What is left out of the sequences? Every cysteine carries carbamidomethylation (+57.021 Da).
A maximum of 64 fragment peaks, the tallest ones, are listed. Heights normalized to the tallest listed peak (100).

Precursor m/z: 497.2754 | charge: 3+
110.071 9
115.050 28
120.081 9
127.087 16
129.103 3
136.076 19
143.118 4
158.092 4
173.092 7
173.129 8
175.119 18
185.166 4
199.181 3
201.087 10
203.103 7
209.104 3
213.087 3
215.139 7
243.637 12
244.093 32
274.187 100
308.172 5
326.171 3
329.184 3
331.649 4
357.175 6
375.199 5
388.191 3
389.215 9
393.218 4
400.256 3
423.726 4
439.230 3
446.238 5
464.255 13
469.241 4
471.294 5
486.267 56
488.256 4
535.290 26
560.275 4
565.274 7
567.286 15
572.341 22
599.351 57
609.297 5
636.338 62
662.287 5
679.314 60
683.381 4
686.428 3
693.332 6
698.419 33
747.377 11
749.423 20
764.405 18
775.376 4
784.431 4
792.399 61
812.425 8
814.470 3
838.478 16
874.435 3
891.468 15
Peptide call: VAHEQNLVLPDVR, secure, 99%
Mods: none; Calculated monoisotopic mass: 1488.8049 Da; Cleavages seen: 10 of 12; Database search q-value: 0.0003; Order not shown by the fragments: A2-H3, E4-Q5
Fragment assignments:
110.071 imm(H)
143.118 a2
158.092 y1-17
175.119 y1
209.104 int. AH
213.087 int. PD
243.637 y4^2+
274.187 y2
308.172 b3
326.171 int. LPD
331.649 b6-17^2+
388.191 b7-17^2+
389.215 y3
446.238 b8^2+
464.255 y12^3+
469.241 y4-17
486.267 y4
565.274 b5
599.351 y5
662.287 b6-17
679.314 b6
698.419 y6
764.405 a7
775.376 b7-17
792.399 b7
874.435 b8-17
891.468 b8

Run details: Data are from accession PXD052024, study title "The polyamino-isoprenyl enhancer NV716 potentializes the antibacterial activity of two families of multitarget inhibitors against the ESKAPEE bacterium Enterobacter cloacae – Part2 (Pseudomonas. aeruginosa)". Species of origin: Pseudomonas aeruginosa BWHPSA046. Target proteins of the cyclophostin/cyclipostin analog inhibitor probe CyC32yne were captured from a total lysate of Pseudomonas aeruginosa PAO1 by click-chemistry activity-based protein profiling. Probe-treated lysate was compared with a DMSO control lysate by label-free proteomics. Experimental condition: strain: PAO1; material: total cell lysate; extract: streptavidin enrichment of desthiobiotin-clicked proteins. Enzyme: trypsin. Run on Q Exactive Plus. Multiply charged fragments may be listed at their singly charged m/z, since the data were charge-deconvoluted.